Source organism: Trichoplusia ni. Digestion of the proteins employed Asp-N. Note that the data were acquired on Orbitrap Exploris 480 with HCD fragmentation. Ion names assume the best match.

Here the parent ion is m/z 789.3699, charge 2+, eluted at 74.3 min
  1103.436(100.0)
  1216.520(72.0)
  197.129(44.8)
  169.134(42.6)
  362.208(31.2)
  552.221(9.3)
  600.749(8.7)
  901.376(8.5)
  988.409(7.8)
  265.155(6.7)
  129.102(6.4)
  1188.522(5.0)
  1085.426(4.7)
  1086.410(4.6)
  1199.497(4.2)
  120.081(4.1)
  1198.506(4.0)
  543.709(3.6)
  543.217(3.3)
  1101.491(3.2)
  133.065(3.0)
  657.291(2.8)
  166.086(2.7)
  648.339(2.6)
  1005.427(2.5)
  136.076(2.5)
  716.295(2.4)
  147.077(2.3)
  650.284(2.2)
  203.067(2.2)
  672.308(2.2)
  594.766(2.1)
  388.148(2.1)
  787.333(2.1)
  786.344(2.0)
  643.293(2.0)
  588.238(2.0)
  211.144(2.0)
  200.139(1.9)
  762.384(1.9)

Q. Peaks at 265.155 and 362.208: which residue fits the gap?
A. Observed 97.053, residue mass 97.053, matched to proline (P).

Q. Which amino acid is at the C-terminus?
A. The residue is phenylalanine (F).

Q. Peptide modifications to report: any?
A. Nope.

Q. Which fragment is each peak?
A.
1103.436,b10
1216.520,b11
197.129,internal-PV
169.134,internal-PV-CO
362.208,y3
552.221,b10^2+
901.376,b8
988.409,b9
265.155,y2
1188.522,a11
1085.426,b10-H2O
1086.410,b10-NH3
1199.497,b11-NH3
120.081,immonium F
1198.506,b11-H2O
543.709,b10-NH3^2+
543.217,b10-H2O^2+
657.291,b12^2+
166.086,y1
203.067,b2
672.308,b6
388.148,b4
786.344,b7
211.144,internal-LP

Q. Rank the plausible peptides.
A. DSNAQRNDSDLPVF
Posterior probability: 0.90